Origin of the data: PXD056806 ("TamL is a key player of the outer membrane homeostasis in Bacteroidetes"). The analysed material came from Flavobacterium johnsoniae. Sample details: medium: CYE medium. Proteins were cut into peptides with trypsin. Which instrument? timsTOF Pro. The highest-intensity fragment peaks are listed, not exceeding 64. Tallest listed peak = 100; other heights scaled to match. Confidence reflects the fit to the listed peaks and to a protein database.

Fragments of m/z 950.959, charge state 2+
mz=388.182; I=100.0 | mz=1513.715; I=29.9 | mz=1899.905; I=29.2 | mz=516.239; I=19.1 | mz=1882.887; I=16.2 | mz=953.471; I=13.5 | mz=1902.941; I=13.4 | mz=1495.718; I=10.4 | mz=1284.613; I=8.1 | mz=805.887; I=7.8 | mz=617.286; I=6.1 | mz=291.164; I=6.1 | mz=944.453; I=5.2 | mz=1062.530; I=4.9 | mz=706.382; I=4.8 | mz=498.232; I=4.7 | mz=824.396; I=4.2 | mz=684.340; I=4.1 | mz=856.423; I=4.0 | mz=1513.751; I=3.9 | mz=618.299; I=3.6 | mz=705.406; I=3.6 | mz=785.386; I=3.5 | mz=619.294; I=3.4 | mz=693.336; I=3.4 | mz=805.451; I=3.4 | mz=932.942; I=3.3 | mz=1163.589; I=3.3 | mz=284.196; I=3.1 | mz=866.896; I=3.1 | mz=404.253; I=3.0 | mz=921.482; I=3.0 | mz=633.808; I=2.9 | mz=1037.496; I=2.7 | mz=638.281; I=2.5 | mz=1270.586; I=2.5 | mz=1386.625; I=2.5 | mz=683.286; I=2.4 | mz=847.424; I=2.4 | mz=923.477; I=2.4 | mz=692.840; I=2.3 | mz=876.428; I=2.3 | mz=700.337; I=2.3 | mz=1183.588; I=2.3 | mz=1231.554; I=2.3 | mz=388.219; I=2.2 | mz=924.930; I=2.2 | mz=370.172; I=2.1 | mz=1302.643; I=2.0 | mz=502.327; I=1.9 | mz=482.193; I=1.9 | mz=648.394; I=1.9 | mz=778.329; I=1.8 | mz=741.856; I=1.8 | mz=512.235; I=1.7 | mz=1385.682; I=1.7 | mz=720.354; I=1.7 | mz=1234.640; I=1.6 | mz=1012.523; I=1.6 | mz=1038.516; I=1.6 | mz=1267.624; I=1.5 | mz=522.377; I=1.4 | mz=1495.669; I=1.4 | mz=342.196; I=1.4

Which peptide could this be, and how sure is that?
  GLIVHQGTDDFTTQPTGN (prob. 99%)

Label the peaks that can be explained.
388.18  y4
516.24  y5
617.29  y6
284.20  b3
648.39  b6
705.41  b7
921.48  b9
1183.59  b11
1284.61  b12
1385.68  b13
693.34  b13^2
1513.72  b14
805.89  b15^2
856.42  b16^2
370.17  y4-H2O
498.23  y5-H2O
700.34  y7-H2O
633.81  b12-H2O^2
684.34  b13-H2O^2
1495.72  b14-H2O
847.42  b16-H2O^2
876.43  b17-NH3^2

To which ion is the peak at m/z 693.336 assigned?
Peak m/z 693.336 -> b13^2: the first 13 residues (GLIVHQGTDDFTT), charge 2+.

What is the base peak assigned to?
That peak, m/z 388.182, is y4: the last 4 residues (PTGN), charge 1+.

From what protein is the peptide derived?
Superoxide dismutase [Cu-Zn] (SAMN05444388_102317, A0A1M6XA51), residues 146 to 163 (not unique: other genes encoding it, 1).

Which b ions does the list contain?
b3, b6, b7, b9, b11, b12, b13, b14, b15 and b16.